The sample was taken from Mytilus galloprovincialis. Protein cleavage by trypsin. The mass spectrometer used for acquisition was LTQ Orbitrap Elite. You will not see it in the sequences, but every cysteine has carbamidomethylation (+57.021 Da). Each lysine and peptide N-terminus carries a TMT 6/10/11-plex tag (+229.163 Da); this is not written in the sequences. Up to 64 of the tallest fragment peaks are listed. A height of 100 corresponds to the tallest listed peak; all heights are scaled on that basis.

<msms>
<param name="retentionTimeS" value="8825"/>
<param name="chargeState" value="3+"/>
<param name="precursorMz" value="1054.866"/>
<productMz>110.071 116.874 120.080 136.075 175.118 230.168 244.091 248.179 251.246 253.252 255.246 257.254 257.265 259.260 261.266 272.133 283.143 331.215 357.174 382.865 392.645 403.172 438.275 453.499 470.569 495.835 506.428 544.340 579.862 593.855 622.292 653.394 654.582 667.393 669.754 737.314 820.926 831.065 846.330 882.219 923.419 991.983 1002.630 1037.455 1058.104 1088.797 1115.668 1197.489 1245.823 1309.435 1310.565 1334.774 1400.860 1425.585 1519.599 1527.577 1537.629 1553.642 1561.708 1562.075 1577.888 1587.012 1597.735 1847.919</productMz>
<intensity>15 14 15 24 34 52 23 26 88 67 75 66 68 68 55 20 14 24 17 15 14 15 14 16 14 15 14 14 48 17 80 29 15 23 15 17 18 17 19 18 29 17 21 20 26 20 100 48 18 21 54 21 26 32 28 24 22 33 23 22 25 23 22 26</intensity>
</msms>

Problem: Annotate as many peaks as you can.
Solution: 175.118 -> y1 +R | 622.292 -> y5 | 737.314 -> y6 +D | 923.419 -> y8 +SV | 1037.455 -> y9 +N | 1197.489 -> y10 +C | 1310.565 -> y11 +I | 1425.585 -> y12 +D | 1553.642 -> y13 +Q | 331.215 -> b1 +T | 1115.668 -> b6 | 593.855 -> b7^2 +A | 667.393 -> b8^2 +F | 272.133 -> y2-NH3 | 403.172 -> y3-NH3 | 357.174 -> int(LQD) | 120.080 -> immonium F | 136.075 -> immonium Y | 230.168 -> intact tag

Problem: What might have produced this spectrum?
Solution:
1. TLKAENAFYLQDICNSVDTTMNR (secure)

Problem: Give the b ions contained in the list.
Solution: b1, b6, b7 and b8.